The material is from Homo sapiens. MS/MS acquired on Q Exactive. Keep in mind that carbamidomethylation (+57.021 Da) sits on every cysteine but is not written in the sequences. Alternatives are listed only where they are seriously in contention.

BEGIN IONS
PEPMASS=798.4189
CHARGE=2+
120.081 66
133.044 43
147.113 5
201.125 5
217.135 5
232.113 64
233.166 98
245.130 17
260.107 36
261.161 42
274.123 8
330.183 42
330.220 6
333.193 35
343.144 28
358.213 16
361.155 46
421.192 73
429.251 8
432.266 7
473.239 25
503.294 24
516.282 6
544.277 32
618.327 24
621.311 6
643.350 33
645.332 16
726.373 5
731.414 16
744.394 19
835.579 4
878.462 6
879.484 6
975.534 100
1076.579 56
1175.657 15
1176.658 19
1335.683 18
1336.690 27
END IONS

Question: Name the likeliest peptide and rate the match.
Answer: FICVTPFIDAVWK 99%

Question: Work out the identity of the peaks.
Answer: 147.113 y1, 333.193 y2, 432.266 y3, 503.294 y4, 618.327 y5, 731.414 y6, 975.534 y8, 1076.579 y9, 1175.657 y10, 1335.683 y11, 261.161 b2, 421.192 b3, 621.311 b5, 233.166 a2, 201.125 int. VT, 217.135 int. PF-CO, 232.113 int. CV-CO, 245.130 int. PF, 260.107 int. CV, 274.123 int. IC, 343.144 int. CVT-H2O, 358.213 int. PFI, 361.155 int. CVT, 473.239 int. PFID, 544.277 int. PFIDA, 643.350 int. PFIDAV, 120.081 Imm-F, 133.044 Imm-C(cam), 1176.658 y10 isotope, 1336.690 y11 isotope

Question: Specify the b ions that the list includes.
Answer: b2, b3 and b5.

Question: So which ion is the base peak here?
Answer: The ion at m/z 975.534 is y8, corresponding to the last 8 residues (PFIDAVWK), charge 1+.